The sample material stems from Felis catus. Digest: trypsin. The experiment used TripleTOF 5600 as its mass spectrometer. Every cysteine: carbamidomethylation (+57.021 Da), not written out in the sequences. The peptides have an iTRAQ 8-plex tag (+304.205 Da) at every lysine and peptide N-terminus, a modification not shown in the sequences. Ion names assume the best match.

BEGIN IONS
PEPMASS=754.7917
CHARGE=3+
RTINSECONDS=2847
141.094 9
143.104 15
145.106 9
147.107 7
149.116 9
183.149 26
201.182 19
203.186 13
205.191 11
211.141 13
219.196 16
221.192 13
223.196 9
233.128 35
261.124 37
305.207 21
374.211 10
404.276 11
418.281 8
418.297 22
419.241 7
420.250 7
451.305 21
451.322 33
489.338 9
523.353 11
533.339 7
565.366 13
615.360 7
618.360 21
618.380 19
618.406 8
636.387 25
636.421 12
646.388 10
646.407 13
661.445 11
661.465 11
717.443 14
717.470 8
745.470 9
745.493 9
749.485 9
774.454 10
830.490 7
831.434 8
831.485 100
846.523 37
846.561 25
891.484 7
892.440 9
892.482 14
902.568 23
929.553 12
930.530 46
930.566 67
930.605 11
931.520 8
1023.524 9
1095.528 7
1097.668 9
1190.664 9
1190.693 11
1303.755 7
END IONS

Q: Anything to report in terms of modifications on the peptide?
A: No, nothing to report.

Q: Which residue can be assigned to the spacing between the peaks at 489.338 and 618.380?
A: The residue mass of glutamate (E) is 129.043, which matches the gap of 129.042.

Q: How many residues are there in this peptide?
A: Peptide length = 16 residues.

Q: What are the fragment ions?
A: 451.322: y(1) +K, 565.366: y(2) +N, 636.387: y(3) +A, 749.485: y(4) +L, 846.523: y(5) +P, 418.297: b(1) +I, 489.338: b(2) +A, 618.380: b(3) +E, 717.443: b(4) +V, 774.454: b(5) +G, 831.485: b(6) +G, 930.566: b(7) +V, 1190.664: b(9) +PY, 1303.755: b(10) +L, 374.211: int(PYL)

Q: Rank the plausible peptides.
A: IAEVGGVPYLLPLANK, probability 99%

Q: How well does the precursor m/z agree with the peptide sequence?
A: Referenced to the computed m/z of 754.7942, the error is -3.4 ppm.

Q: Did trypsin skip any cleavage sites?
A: Count: 0.